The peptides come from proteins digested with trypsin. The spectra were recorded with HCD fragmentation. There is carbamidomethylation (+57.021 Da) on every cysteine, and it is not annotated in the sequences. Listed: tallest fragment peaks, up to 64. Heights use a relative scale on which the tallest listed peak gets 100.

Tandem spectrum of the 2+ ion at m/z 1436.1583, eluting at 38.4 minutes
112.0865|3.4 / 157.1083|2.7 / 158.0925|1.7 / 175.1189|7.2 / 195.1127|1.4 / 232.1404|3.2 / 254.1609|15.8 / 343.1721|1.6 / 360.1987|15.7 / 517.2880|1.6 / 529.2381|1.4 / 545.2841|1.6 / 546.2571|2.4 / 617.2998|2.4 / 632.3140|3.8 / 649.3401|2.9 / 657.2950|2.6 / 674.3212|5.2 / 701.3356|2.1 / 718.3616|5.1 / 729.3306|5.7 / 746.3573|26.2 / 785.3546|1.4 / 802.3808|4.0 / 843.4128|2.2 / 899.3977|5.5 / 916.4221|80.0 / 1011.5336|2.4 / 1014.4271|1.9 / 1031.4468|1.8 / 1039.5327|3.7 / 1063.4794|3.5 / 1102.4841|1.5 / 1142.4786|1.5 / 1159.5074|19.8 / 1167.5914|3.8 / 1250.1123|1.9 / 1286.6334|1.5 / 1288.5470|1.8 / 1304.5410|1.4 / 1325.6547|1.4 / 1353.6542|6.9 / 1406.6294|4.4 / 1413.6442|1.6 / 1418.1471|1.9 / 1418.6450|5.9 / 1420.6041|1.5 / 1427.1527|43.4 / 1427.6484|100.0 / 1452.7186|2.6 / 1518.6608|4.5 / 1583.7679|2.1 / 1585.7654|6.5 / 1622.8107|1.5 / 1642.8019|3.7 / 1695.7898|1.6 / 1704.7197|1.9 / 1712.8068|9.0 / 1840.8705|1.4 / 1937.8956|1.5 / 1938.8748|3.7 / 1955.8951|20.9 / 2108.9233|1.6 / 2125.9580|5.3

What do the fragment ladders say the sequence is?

With a charge of 2+, the precursor at m/z 1436.1583 amounts to 2870.302 Da as a neutral molecule.

Stepping through the y ions from the C-terminus, beginning from water plus a proton (19.018):
y1 175.1189: +156.1011 = R
y2 232.1404: +57.0215 = G
y3 360.1987: +128.0583 = Q
y5 546.2571: +186.0584 = a gap (could be A + D, or E + G, in either order)
y6 617.2998: +71.0427 = A
y7 674.3212: +57.0214 = G
y8 802.3808: +128.0596 = Q
y9 916.4221: +114.0413 = N
y10 1031.4468: +115.0247 = D
y11 1102.4841: +71.0373 = A
y12 1159.5074: +57.0233 = G
y13 1288.5470: +129.0396 = E
y15 1518.6608: +230.1138 = a gap (could be M + V, in either order)
y17 1704.7197: +186.0589 = a gap (could be A + D, or E + G, in either order)
y ion 2125.9580: +421.2383 = residues left unassigned
Subtract the last y ion from the whole peptide (MH+): 745.35 = residues left unassigned

b series (read from the N-terminus; start 1.007, a proton):
b2 254.1609: +253.1536 = a gap (could be P + R, in either order)
b4 545.2841: +291.1232 = a gap (could be Q + Y, in either order)
b5 632.3140: +87.0299 = S
b6 746.3573: +114.0433 = N
b7 843.4128: +97.0555 = P
b9 1039.5327: +196.1199 = a gap (could be P + V, in either order)
b10 1167.5914: +128.0587 = Q
b ion 1353.6542: +186.0628 = a gap (could be W, or A + D, or E + G, in either order)
b ion 1452.7186: +99.0644 = V
b ion 1583.7679: +131.0493 = M
b ion 1712.8068: +129.0389 = E
b ion 1840.8705: +128.0637 = a gap (could be Q, or A + G, in either order)
b ion 1955.8951: +115.0246 = D

Together the steps give <253.1536><291.1232>SNP<196.1199>Q<186.0628>VMEGADNQGA<186.0584>QGR, with each open stretch written as its mass.

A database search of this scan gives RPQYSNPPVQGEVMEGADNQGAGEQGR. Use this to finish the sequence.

253.1536 Da is RP, whose residues add up to 253.154.
291.1232 Da is QY, whose residues add up to 291.122.
196.1199 Da is PV, whose residues add up to 196.121.
186.0628 Da is GE, whose residues add up to 186.064.
186.0584 Da is GE, whose residues add up to 186.064.
Its calculated mass is 2870.300 Da, and the precursor gives 2870.302.

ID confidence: 0.99
Matched peaks: imm. R-NH3 112.0865 | y_1-H2O 157.1083 | y_1-NH3 158.0925 | y_1 175.1189 | internal PP 195.1127 | y_2 232.1404 | b_2 254.1609 | y_3-NH3 343.1721 | y_3 360.1987 | a_4 517.2880 | y_5-NH3 529.2381 | b_4 545.2841 | y_5 546.2571 | y_6 617.2998 | b_5 632.3140 | y_7-NH3 657.2950 | y_7 674.3212 | a_6 718.3616 | b_6-NH3 729.3306 | b_6 746.3573 | y_8-NH3 785.3546 | y_8 802.3808 | b_7 843.4128 | y_9-NH3 899.3977 | y_9 916.4221 | a_9 1011.5336 | y_10-NH3 1014.4271 | y_10 1031.4468 | b_9 1039.5327 | y_21²⁺ 1063.4794 | y_11 1102.4841 | y_12-NH3 1142.4786 | y_12 1159.5074 | b_10 1167.5914 | y_13 1288.5470 | a_12 1325.6547 | b_12 1353.6542 | p-H2O²⁺ 1427.1527 | p-NH3²⁺ 1427.6484 | b_13 1452.7186 | y_15 1518.6608 | b_14 1583.7679 | b_15-NH3 1695.7898 | y_17 1704.7197 | b_15 1712.8068 | b_17 1840.8705 | b_18-H2O 1937.8956 | b_18-NH3 1938.8748 | b_18 1955.8951 | y_21-NH3 2108.9233 | y_21 2125.9580